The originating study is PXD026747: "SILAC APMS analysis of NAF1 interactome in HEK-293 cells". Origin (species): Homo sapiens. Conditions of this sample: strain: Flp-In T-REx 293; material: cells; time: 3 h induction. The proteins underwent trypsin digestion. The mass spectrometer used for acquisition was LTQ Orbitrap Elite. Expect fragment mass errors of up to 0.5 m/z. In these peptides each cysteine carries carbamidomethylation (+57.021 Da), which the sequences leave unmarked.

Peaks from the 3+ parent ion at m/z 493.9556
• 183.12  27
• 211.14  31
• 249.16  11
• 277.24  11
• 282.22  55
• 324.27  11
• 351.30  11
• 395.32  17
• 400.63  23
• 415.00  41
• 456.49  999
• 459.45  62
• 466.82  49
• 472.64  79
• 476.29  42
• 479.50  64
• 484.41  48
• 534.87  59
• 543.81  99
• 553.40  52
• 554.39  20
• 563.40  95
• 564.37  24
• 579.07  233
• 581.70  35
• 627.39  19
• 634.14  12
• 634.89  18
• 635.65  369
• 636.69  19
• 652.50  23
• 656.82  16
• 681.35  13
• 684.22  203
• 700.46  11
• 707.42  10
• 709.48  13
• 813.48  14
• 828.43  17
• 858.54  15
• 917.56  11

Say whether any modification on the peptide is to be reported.
Yes, specifically a heavy SILAC label on R13.

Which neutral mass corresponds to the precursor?
The calculation (m/z − 1.00728) × 3 returns 1478.845 Da.

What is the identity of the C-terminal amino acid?
Arginine (R).

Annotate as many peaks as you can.
563.40 [y4], 282.22 [y4^2+], 479.50 [y8^2+], 579.07 [y10^2+], 635.65 [y11^2+], 684.22 [y12^2+], 456.49 [y12^3+], 211.14 [b2], 459.45 [b9^2+], 183.12 [a2], 564.37 [y4 isotope]

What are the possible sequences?
LPLAQVSAHPWVR[+6.0201], probability 99%

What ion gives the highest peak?
The signal at m/z 456.49 is annotated y12^3+: the last 12 residues (PLAQVSAHPWVR), charge 3+.

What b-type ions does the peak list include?
b2 and b9.

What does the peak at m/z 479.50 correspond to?
m/z 479.50 represents y8^2+, namely the last 8 residues (VSAHPWVR), charge 2+.

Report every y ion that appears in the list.
y4, y8, y10, y11 and y12.